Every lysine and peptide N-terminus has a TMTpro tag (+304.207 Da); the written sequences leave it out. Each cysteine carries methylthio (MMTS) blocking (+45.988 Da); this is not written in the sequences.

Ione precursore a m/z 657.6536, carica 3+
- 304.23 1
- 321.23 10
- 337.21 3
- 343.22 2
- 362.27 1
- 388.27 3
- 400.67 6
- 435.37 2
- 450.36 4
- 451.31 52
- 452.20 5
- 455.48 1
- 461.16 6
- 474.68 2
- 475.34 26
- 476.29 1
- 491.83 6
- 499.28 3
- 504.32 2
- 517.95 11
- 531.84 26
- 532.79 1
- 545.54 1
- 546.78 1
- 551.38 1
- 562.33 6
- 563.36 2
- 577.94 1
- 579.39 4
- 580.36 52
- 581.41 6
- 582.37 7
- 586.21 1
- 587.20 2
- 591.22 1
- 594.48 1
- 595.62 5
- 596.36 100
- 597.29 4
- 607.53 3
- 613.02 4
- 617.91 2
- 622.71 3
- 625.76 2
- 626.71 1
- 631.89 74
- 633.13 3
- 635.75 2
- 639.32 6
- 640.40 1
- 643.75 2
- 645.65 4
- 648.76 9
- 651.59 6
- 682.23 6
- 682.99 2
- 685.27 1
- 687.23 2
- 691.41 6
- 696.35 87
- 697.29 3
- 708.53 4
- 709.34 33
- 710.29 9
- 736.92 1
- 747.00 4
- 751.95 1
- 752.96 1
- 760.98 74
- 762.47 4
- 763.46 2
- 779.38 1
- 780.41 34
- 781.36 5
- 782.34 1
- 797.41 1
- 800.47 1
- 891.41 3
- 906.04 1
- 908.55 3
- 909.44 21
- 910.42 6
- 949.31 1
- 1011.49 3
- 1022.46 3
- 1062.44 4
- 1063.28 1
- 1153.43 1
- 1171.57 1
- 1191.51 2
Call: GHGEDCIEAEEK [99%]
Mods: only the fixed ones | Chemical formula: C69[13C]14H133N17[15N]4O29S2 | Error: +1.0 ppm | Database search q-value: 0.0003 | Protein match: Nesprin-2 (SYNE2, Q8WXH0) | Species: Homo sapiens | Observed mass: 1969.939 Da
Annotated peaks: 451.31: y1, 580.36: y2, 709.34: y3, 780.41: y4, 909.44: y5, 1022.46: y6, 1171.57: y7, 708.53: y9++, 499.28: b2, 400.67: b5++, 475.34: b6++, 1062.44: b7, 531.84: b7++, 1191.51: b8, 596.36: b8++, 631.89: b9++, 696.35: b10++, 760.98: b11++, 562.33: y2-H2O, 691.41: y3-H2O, 762.47: y4-H2O, 891.41: y5-H2O, 452.20: y1 13C, 563.36: y2-H2O 13C, 581.41: y2 13C, 710.29: y3 13C, 763.46: y4-H2O 13C, 781.36: y4 13C, 910.42: y5 13C, 1063.28: b7 13C

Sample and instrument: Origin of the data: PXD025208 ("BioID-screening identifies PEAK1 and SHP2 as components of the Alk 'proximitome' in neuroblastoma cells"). Taxonomy: Homo sapiens. Experimental condition: strain: neuroblastoma cell line expressing inducible ALK-BirA*; material: cells; extract: streptavidin pull-down of biotinylated proteins. Peptides were produced with trypsin as the protease. Note that the data were acquired on Orbitrap Fusion Lumos with CID fragmentation. The fragment scans are low resolution (about ±0.5 m/z).